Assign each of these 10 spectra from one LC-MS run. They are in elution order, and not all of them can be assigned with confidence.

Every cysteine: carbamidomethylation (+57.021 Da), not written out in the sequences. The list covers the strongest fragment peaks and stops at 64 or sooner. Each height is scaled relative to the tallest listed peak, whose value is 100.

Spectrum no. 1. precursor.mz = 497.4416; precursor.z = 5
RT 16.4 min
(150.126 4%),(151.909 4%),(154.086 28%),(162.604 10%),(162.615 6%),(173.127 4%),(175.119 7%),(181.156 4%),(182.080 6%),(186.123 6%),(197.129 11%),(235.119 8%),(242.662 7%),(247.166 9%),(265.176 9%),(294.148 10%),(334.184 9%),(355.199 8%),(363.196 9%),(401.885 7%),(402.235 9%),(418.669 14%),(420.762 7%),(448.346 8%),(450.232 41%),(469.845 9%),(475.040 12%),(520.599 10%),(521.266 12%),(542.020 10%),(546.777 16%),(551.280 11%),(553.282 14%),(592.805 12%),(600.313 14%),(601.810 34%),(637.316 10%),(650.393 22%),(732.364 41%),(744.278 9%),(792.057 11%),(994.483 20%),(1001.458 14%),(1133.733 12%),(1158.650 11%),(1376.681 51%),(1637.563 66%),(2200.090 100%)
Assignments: 175.12 [y1 +R], 363.20 [y3 +ST], 450.23 [y4 +S], 294.15 [y5 2+ +H], 553.28 [y9 2+], 601.81 [y10 2+ +P], 1376.68 [y12 +SS], 732.36 [y13 2+ +S], 186.12 [b2 +GK], 592.81 [y10-H2O 2+], 2200.09 [y20-H3PO4], 235.12 [int PH]
Top hit: GKGS[+79.9663]FRGHLSSSPQRPHHSSTR [0.80]; else GKGSFRGHLS[+79.9663]SSPQRPHHSSTR [0.05]
Neutral mass: 2482.172 Da

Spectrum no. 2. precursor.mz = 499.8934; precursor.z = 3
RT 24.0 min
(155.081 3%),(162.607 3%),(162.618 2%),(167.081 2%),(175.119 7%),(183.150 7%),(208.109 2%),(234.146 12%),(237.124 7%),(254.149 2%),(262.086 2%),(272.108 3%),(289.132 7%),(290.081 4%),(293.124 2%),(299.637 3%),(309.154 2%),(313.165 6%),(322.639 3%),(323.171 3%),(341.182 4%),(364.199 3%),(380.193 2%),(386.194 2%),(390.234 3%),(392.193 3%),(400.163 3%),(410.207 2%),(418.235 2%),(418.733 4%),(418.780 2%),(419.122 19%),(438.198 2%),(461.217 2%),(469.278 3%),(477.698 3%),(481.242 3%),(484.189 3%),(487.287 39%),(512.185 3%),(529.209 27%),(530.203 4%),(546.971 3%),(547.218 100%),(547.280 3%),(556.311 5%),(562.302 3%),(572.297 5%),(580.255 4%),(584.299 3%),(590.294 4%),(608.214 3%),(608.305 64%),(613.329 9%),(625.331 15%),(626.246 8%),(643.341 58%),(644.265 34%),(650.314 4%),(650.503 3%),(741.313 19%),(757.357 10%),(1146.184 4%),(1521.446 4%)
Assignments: 234.15 [y2 +SK], 390.23 [y4 +GV], 487.29 [y5 +P], 741.31 [y7 +SS[+79.9663]], 289.13 [b2 +KC], 547.22 [b4 +EE], 644.27 [b5 +P], 322.64 [b5 2+], 757.36 [b6 +L], 469.28 [y5-H2O], 556.31 [y6-H3PO4], 643.34 [y7-H3PO4], 272.11 [b2-NH3], 400.16 [b3-H2O], 529.21 [b4-H2O], 155.08 [int PG], 254.15 [int PGV], 262.09 [int CE-CO], 290.08 [int CE], 341.18 [int PGVS], 419.12 [int CEE]
Top hit: KCEEPLSS[+79.9663]PGVSK [0.90]; else KCEEPLS[+79.9663]SPGVSK [0.05]
Elemental formula: C59H101N16O25PS
Bonds covered: 7 of 12
Neutral mass: 1496.658 Da
Residues the ladder does not order: K1-C2, S7-S8, G10-V11, S12-K13

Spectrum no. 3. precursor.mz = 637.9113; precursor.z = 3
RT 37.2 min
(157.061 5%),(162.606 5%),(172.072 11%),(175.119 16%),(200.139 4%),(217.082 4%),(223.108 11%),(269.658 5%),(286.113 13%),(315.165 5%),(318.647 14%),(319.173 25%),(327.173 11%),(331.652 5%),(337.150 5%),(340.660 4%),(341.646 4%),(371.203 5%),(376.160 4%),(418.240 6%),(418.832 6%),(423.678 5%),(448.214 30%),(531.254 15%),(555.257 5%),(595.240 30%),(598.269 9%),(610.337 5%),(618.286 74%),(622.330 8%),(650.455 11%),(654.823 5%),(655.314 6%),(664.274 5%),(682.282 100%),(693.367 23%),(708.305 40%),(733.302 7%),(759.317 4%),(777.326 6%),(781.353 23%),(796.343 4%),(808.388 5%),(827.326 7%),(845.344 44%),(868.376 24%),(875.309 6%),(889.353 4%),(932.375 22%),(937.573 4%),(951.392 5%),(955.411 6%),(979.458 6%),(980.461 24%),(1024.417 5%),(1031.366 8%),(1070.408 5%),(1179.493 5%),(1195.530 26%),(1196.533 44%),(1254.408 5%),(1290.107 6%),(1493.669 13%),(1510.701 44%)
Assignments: 175.12 [y1 +R], 319.17 [y3 +GS], 448.21 [y4 +E], 682.28 [y6 +SM[+15.9949]], 341.65 [y6 2+], 845.34 [y7 +Y], 932.38 [y8 +S], 531.25 [y5-CH4SO], 618.29 [y6-CH4SO], 664.27 [y6-H2O], 827.33 [y7-H2O], 868.38 [y8-CH4SO], 955.41 [y9-CH4SO], 327.17 [b3-H3PO4], 708.31 [b6-H3PO4], 875.31 [b7-H2O]
Top hit: S[+79.9663]RTTS[+79.9663]LSSSYSM[+15.9949]EGSR [0.40]; else S[+79.9663]RTT[+79.9663]SLSSSYSM[+15.9949]EGSR [0.20]; else SRT[+79.9663]TS[+79.9663]LSSSYSM[+15.9949]EGSR [0.15]; else SRTT[+79.9663]S[+79.9663]LSSSYSM[+15.9949]EGSR [0.10]
Neutral mass: 1910.712 Da

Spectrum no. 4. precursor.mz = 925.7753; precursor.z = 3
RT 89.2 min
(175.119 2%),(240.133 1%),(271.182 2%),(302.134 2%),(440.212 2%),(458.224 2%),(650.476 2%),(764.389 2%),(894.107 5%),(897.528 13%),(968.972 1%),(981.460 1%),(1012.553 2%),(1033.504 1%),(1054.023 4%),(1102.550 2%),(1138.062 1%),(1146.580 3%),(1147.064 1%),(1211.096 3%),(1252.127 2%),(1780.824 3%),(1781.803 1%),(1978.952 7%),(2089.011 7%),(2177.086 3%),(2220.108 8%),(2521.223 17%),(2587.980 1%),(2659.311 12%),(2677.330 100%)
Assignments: 175.12 [y1 +R], 271.18 [y4 2+ +PIR], 897.53 [y7 +LNE], 1012.55 [y8 +D], 458.22 [b5], 1054.02 [y17-H3PO4 2+], 2220.11 [y18-H3PO4], 240.13 [b3-H2O], 440.21 [b5-H2O], 1780.82 [b16-H3PO4], 1252.13 [b22-H3PO4 2+], 302.13 [int TEA]
Top hit: GVTEAIQSFSYRS[+79.9663]QEDLNEPIRR [0.30]; else GVTEAIQSFS[+79.9663]YRSQEDLNEPIRR [0.30]; else GVTEAIQS[+79.9663]FSYRSQEDLNEPIRR [0.25]
Neutral mass: 2774.304 Da

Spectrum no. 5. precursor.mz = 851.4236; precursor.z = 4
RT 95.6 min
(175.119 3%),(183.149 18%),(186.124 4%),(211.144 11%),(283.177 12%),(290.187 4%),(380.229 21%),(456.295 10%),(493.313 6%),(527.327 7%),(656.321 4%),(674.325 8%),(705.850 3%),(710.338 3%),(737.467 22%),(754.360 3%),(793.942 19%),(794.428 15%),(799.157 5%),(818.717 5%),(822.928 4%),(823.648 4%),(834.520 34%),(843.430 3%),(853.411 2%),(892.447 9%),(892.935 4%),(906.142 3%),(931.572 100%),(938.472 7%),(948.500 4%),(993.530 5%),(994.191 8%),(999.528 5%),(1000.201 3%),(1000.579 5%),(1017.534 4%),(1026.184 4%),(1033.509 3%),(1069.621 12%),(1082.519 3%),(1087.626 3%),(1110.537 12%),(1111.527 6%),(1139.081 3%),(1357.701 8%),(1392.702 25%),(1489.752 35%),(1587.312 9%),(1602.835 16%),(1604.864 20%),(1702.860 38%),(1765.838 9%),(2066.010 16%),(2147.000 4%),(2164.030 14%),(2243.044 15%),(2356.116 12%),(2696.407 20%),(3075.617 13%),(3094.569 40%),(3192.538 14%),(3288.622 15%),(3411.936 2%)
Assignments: 175.12 [y1 +R], 456.30 [y4 +PLA], 527.33 [y5 +A], 737.47 [y7 +PL], 834.52 [y8 +P], 931.57 [y9 +P], 1702.86 [y16], 3192.54 [y30], 211.14 [b2 +LP], 493.31 [b5 +PGK], 1087.63 [y11-H3PO4], 843.43 [y16-NH3 2+], 3094.57 [y30-H3PO4], 290.19 [b3-H2O], 1602.84 [b16-H3PO4], 183.15 [a2], 186.12 [int GK], 283.18 [int PGK], 380.23 [int PPGK]
Top hit: LPPGKPSAGDVNRPFS[+79.9663]PPVHSSS[+79.9663]PPPLAPLAR [0.50]; else LPPGKPS[+79.9663]AGDVNRPFSPPVHSSS[+79.9663]PPPLAPLAR [0.30]
Neutral mass: 3401.665 Da

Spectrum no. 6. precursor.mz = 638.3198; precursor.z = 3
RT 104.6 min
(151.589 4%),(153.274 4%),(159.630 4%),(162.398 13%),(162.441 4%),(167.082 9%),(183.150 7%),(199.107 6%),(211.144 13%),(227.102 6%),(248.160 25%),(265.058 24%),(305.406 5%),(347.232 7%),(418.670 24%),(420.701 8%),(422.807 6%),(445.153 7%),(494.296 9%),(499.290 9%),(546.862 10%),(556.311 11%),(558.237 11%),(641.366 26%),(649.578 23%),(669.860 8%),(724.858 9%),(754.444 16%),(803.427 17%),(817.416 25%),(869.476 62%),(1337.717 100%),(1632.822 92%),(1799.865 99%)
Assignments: 248.16 [y2 +TK], 347.23 [y3 +V], 494.30 [y4 +F], 641.37 [y5 +F], 754.44 [y6 +L], 869.48 [y7 +D], 499.29 [y8 2+ +K], 556.31 [y9 2+ +N], 1337.72 [y11 +PE], 1799.87 [y15], 211.14 [b2 +LP], 558.24 [b5-H2O], 183.15 [a2], 199.11 [int PT], 227.10 [int PE], 265.06 [int PS[+79.9663]]
Top hit: LPS[+79.9663]PTPENKDLFFVTK [0.90]; else LPSPT[+79.9663]PENKDLFFVTK [0.05]
Elemental formula: C86H134N19O28P
Bonds covered: 11 of 15
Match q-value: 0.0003
Neutral mass: 1911.938 Da
Residues the ladder does not order: S3-T5, P6-E7, T15-K16

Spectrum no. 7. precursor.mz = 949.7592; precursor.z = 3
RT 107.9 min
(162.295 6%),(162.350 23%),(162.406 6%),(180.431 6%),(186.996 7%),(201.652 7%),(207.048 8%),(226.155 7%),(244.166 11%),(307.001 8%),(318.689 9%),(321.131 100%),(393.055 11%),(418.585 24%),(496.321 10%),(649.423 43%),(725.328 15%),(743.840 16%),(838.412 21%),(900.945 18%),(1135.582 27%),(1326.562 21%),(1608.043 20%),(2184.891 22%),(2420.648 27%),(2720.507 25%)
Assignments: 244.17 [y2 +PK], 725.33 [y6], 838.41 [y7 +L], 1135.58 [y10 +PTV], 743.84 [y13 2+ +PSS[+79.9663]], 226.16 [y2-H2O]
Top hit: QNLEKT[+79.9663]PPQTGSPSS[+79.9663]PTVLSCFSPK [0.25]; else QNLEKTPPQTGS[+79.9663]PSS[+79.9663]PTVLSCFSPK [0.15]; else QNLEKT[+79.9663]PPQTGSPS[+79.9663]SPTVLSCFSPK [0.05]
Neutral mass: 2846.256 Da

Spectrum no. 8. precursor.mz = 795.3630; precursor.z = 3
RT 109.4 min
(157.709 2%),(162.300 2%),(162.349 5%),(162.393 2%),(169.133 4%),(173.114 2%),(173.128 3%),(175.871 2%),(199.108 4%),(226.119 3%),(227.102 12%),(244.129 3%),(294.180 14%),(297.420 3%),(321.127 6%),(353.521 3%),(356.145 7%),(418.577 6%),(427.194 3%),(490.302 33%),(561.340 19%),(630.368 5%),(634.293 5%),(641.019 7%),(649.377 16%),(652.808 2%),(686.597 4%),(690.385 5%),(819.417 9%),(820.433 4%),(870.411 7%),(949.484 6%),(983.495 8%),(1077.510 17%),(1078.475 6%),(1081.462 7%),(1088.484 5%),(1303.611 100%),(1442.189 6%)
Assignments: 294.18 [y2 +FK], 490.30 [y4 +PV], 561.34 [y5 +A], 690.39 [y6 +E], 819.42 [y7 +E], 1077.51 [y9 +EE], 1303.61 [y11 +PE], 1081.46 [b9], 870.41 [b8-H3PO4], 983.50 [b9-H3PO4], 173.13 [a2], 199.11 [int PE-CO], 227.10 [int PE], 244.13 [int DK], 356.15 [int PEE]
Top hit: ISDES[+79.9663]LDKIPEEEEEAPVFK [0.50]; else IS[+79.9663]DESLDKIPEEEEEAPVFK [0.35]
Neutral mass: 2383.067 Da

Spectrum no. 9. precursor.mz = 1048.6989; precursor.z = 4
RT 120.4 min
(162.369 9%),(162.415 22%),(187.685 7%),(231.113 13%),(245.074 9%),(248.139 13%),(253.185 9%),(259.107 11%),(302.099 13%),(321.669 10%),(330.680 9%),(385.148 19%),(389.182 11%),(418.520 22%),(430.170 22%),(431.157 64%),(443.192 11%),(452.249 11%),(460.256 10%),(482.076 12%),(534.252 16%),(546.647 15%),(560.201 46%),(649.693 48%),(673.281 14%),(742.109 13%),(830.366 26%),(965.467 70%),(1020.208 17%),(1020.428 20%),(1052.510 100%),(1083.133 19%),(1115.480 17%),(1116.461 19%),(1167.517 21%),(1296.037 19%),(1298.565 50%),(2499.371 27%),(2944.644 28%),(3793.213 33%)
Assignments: 460.26 [y5], 965.47 [y10], 1052.51 [y11 +S], 1167.52 [y12 +D], 1298.57 [y13 +M], 1115.48 [b20 2+], 259.11 [b2-NH3], 430.17 [b4-H2O], 431.16 [b4-NH3], 560.20 [b5-NH3], 673.28 [b6-NH3], 830.37 [b8-H3PO4], 248.14 [a2], 302.10 [int GDE]
Top hit: QFGDEIGT[+79.9663]PASTGFEYSSFKDEHSPVMDSPFSSSGGQAK [0.20]; else QFGDEIGTPASTGFEYSSFKDEHS[+79.9663]PVMDSPFSSSGGQAK [0.15]; else QFGDEIGTPASTGFEYS[+79.9663]SFKDEHSPVMDSPFSSSGGQAK [0.05]
Neutral mass: 4190.766 Da

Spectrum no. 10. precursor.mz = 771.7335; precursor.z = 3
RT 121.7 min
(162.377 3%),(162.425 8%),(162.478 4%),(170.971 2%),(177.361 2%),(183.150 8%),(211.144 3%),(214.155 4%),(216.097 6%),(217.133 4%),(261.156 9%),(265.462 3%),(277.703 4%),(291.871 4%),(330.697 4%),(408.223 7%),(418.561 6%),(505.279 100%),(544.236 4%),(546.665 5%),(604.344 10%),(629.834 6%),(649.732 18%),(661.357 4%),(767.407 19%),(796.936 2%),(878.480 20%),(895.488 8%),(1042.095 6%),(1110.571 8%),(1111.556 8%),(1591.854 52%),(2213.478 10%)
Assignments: 261.16 [y3 +GGK], 408.22 [y4 +F], 505.28 [y5 +P], 604.34 [y6 +V], 767.41 [y7 +Y], 214.16 [a2], 183.15 [int LP-CO], 211.14 [int LP], 216.10 [int SQ]
Top hit: QLLKTES[+79.9663]LPLSQQYVPFGGK [0.70]; else QLLKT[+79.9663]ESLPLSQQYVPFGGK [0.10]; else QLLKTESLPLS[+79.9663]QQYVPFGGK [0.05]
Neutral mass: 2312.179 Da

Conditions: The biological source of the sample is Carassius carassius. The protease here was trypsin. The experiment used Q Exactive as its mass spectrometer.